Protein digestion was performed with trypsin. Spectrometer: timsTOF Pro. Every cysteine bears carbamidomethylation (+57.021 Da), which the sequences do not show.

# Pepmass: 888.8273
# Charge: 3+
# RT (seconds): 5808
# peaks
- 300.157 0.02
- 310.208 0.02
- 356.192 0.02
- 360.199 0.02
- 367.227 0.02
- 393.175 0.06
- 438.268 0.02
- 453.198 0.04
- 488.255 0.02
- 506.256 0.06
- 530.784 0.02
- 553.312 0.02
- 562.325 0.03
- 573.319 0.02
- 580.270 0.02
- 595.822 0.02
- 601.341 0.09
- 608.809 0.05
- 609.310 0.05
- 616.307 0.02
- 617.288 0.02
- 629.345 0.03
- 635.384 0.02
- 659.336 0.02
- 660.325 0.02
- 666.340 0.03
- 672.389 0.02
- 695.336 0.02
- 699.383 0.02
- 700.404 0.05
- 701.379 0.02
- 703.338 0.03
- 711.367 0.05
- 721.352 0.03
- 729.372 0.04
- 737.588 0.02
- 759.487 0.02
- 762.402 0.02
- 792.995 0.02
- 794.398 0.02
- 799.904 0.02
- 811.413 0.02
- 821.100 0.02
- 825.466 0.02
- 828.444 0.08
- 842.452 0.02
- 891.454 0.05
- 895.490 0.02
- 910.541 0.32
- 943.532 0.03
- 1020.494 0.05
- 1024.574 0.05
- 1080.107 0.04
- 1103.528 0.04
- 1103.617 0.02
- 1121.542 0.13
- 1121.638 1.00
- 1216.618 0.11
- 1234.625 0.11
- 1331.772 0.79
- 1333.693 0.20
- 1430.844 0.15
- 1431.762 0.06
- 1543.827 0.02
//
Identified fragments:
- 310.208: int. IVP
- 360.199: y3
- 393.175: b4
- 438.268: int. PLVQ
- 506.256: b5
- 601.341: y5
- 616.307: b6-18
- 617.288: b6-17
- 700.404: y6
- 703.338: b7-18
- 721.352: b7
- 891.454: b9
- 910.541: y8
- 1020.494: b10
- 1080.107: y20^2
- 1103.528: b11-18
- 1121.542: b11
- 1121.638: y10
- 1216.618: b12-18
- 1234.625: b12
- 1331.772: y12
- 1333.693: b13
- 1430.844: y13
- 1543.827: b15
Hits: {"SSFAIQSGLETIVPIPNPLVQIGQR": "99%"}
Elemental formula: C120H198N32O36 | Error: -1.7 ppm | Matched intensity: 76% | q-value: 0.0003 | From protein: Metalloendopeptidase (LOC113064352, A0A6P6M2D4) | Measured neutral mass: 2663.460 Da | Residues whose order the peaks leave open: S1-A4, Q6-S7, G8-L9, P14-I15, P16-N17, P18-L19, Q21-I22, G23-R25